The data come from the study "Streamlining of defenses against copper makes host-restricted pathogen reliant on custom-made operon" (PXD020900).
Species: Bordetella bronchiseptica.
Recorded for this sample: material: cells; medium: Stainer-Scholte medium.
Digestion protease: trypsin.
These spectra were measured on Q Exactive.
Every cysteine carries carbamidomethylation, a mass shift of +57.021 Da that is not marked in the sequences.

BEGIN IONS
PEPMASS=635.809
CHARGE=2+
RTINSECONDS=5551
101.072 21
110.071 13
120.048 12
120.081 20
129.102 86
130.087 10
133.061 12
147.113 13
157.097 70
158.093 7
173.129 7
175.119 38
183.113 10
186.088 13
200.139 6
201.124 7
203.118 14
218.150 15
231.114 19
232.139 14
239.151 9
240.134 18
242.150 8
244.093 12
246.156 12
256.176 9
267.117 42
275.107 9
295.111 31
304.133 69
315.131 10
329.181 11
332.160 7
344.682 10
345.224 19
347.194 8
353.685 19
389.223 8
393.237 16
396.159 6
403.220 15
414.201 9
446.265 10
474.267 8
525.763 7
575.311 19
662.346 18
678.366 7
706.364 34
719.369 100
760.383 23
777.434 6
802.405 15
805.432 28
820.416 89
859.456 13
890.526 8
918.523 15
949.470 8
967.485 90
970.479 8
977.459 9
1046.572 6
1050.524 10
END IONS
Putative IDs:
#1 GVM[+15.9949]FTGSTEVAR [firm, 99%]
Modifications: oxidation on M3
Monoisotopic mass: 1269.6023 Da
Bond coverage: 10 of 11
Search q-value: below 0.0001
Protein: Bifunctional protein PutA (L490_1821, A0ABR4RCS8)
Position in protein: 846-857
Organism: Bordetella bronchiseptica
Neutral mass: 1269.603 Da
Order not shown by the fragments: G1-V2
Peak identities:
120.081,Imm-F
129.102,a2
157.097,b2
158.093,y1-NH3
175.119,y1
240.134,b3-CH4SO
246.156,y2
267.117,int M[+15.9949]F-CO
295.111,int M[+15.9949]F
304.133,b3
345.224,y3
396.159,int M[+15.9949]FT
474.267,y4
575.311,y5
662.346,y6
719.369,y7
802.405,y8-H2O
820.416,y8
949.470,y9-H2O
967.485,y9
1050.524,y10-CH4SO